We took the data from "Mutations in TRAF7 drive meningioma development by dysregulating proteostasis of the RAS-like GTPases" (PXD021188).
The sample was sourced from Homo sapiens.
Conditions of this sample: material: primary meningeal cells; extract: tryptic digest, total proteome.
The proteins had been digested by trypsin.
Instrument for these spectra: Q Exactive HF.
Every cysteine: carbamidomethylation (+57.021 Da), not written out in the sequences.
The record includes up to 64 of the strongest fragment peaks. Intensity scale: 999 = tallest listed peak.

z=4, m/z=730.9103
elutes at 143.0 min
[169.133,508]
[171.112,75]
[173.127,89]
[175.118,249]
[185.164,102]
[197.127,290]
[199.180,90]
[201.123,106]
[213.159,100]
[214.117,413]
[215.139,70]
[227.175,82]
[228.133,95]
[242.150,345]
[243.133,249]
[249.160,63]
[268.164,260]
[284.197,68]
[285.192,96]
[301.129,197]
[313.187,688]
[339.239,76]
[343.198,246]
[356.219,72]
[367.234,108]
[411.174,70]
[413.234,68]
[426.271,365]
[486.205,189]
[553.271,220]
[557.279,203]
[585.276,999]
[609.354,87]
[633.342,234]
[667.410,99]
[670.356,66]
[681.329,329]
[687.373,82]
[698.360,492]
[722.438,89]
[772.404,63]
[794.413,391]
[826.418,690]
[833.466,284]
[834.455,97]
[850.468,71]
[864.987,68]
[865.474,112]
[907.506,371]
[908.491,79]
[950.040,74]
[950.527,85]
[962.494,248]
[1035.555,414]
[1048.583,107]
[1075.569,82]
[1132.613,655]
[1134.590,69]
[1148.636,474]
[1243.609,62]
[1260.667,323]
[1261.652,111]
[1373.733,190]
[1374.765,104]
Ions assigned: 169.133 (int(PV-CO)) | 171.112 (int(VA)) | 173.127 (int(SL-CO)) | 185.164 (int(VL-CO)) | 197.127 (int(PV)) | 199.180 (int(LL-CO)) | 201.123 (int(SL)) | 213.159 (int(VL)) | 215.139 (int(LE-CO)) | 227.175 (int(LL)) | 242.150 (int(LQ)) | 243.133 (int(LE)) | 268.164 (int(PVA)) | 284.197 (int(AVL)) | 301.129 (b2) | 356.219 (int(LEL)) | 367.234 (int(PVAV)) | 411.174 (b3-H2O) | 486.205 (b4) | 557.279 (a5) | 585.276 (b5) | 609.354 (int(PVAVLE)) | 633.342 (y5) | 681.329 (b6-NH3) | 687.373 (y12++) | 698.360 (b6) | 826.418 (b7) | 833.466 (y7) | 864.987 (y15++) | 950.040 (y17++) | 962.494 (y8) | 1035.555 (b19-H2O++) | 1075.569 (b10-H2O) | 1132.613 (y10) | 1260.667 (y11) | 1373.733 (y12)
First choice: HYQGVLQPVAVLELLQGLESLGCIRK
Match confidence: very high
Close rivals: none
Formula: C131H218N36O37S | Monoisotopic mass: 2919.6004 Da | Matched intensity: 63% | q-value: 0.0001 | Source protein: General transcription factor 3C polypeptide 1 (GTF3C1, Q12789) | Location: 2024-2049 | Taxon: Homo sapiens | Order taken from the database: H1-Y2, Q3-G4, P8-V9, A10-V11, L12-L14, G17-L18, S20-L21, G22-K26